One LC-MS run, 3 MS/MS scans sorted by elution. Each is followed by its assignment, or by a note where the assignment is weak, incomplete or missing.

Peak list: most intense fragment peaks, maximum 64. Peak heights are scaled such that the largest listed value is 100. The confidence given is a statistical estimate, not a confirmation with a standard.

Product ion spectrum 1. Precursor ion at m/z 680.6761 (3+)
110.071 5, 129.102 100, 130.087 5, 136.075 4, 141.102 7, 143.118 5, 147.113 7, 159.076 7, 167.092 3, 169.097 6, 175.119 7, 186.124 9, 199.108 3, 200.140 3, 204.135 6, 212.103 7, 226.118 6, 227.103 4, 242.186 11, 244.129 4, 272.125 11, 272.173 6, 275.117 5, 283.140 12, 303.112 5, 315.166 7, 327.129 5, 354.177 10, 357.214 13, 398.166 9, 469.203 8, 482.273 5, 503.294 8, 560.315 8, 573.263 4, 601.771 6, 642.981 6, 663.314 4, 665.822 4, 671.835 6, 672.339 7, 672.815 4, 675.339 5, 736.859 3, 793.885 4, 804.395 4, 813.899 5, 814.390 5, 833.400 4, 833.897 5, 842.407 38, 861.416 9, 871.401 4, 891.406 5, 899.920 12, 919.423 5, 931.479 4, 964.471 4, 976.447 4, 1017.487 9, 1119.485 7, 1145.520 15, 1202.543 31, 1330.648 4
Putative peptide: IKDPNAAKPEDWD[Carbamidomethyl]ERAK [very low] or IKDPNAAKPEDWDE[Carbamidomethyl]RAK [very low]
Too few site-determining ions to place the modification firmly.
Explained peaks (first sequence): [(129.102, "y1-H2O"), (842.407, "y14++"), (1202.543, "y9"), (357.214, "b3"), (283.140, "PNA internal"), (899.920, "y15++"), (242.186, "b2"), (354.177, "PNAA internal"), (861.416, "y6"), (398.166, "DPNA internal"), (503.294, "y4"), (147.113, "y1"), (642.981, "y16+++"), (601.771, "y9++"), (675.339, "y5"), (833.897, "b14++"), (891.406, "y15-NH3++"), (482.273, "PNAAK internal"), (327.129, "DPN internal"), (130.087, "y1-NH3"), (1330.648, "y10"), (976.447, "y7"), (793.885, "y13++"), (665.822, "y10++"), (833.400, "y14-H2O++"), (736.859, "y12++"), (200.140, "y2-H2O")]

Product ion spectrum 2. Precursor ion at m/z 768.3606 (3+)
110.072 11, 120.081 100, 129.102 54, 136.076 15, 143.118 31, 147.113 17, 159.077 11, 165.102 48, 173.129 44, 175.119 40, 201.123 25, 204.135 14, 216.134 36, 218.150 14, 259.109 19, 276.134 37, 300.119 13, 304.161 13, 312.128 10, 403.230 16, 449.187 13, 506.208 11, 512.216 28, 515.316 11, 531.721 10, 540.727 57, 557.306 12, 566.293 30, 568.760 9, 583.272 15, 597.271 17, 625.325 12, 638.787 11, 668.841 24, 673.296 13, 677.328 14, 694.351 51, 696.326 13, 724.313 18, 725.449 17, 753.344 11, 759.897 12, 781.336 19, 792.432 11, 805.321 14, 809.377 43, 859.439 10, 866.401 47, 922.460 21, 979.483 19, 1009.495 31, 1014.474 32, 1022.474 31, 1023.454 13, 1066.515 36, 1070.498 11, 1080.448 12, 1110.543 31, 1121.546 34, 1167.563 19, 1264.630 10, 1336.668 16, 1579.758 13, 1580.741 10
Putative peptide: FQSSHHPSD[Carbamidomethyl]ITSLDQYVER [low] or FQSSHH[Carbamidomethyl]PSDITSLDQYVER [very low] or FQSSH[Carbamidomethyl]HPSDITSLDQYVER [very low]
Too few site-determining ions to place the modification firmly.
Explained peaks (first sequence): [(120.081, "Imm-F"), (540.727, "b9++"), (694.351, "y5"), (173.129, "SL-CO internal"), (809.377, "y6"), (175.119, "y1"), (276.134, "b2"), (1014.474, "y17++"), (1110.543, "y9"), (1009.495, "y8"), (566.293, "y4"), (201.123, "SL internal"), (922.460, "y7"), (259.109, "b2-NH3"), (724.313, "b6"), (597.271, "b10++"), (403.230, "y3"), (136.076, "Imm-Y"), (677.328, "y5-NH3"), (1579.758, "y13"), (449.187, "SSHH internal"), (304.161, "y2"), (1080.448, "b9"), (110.072, "Imm-H"), (638.787, "b11-H2O++"), (312.128, "SSH internal"), (531.721, "b9-H2O++")]

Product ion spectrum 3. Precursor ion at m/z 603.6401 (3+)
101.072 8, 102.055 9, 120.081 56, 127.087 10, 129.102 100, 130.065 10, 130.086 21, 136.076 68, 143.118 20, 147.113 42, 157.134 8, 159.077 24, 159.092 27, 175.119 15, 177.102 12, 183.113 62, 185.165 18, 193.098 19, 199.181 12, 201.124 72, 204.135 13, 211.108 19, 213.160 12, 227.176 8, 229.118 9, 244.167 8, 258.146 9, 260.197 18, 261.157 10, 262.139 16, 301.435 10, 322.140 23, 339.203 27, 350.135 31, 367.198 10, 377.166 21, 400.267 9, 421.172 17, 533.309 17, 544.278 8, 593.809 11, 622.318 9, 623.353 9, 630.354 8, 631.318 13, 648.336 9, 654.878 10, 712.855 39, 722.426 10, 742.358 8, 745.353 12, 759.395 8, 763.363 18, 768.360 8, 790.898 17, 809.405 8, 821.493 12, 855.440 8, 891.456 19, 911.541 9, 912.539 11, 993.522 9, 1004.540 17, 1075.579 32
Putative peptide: EVGVYE[Carbamidomethyl]ALKDDSWLK [moderate]
Explained peaks: [(129.102, "y1-H2O"), (201.124, "a2"), (136.076, "Imm-Y"), (147.113, "y1"), (712.855, "y11++"), (1075.579, "y9"), (350.135, "YE[Carbamidomethyl] internal"), (159.092, "Imm-W"), (322.140, "YE[Carbamidomethyl]-CO internal"), (130.086, "y1-NH3"), (211.108, "b2-H2O"), (891.456, "y7"), (763.363, "y6"), (260.197, "y2"), (1004.540, "y8"), (421.172, "YE[Carbamidomethyl]A internal"), (533.309, "y4"), (790.898, "y13++"), (631.318, "y10++"), (745.353, "y6-H2O"), (367.198, "b4-H2O"), (102.055, "a1"), (258.146, "a3"), (229.118, "b2"), (648.336, "y5"), (622.318, "y10-H2O++")]

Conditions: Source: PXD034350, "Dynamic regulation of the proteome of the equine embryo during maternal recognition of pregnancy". This one is from Equus caballus. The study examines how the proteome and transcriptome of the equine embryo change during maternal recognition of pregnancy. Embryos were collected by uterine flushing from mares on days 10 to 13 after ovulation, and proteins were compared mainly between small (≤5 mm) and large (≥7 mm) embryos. Conditions of this sample: material: embryo (conceptus). Proteins were digested with trypsin. Note that the data were acquired on Q Exactive HF with HCD fragmentation.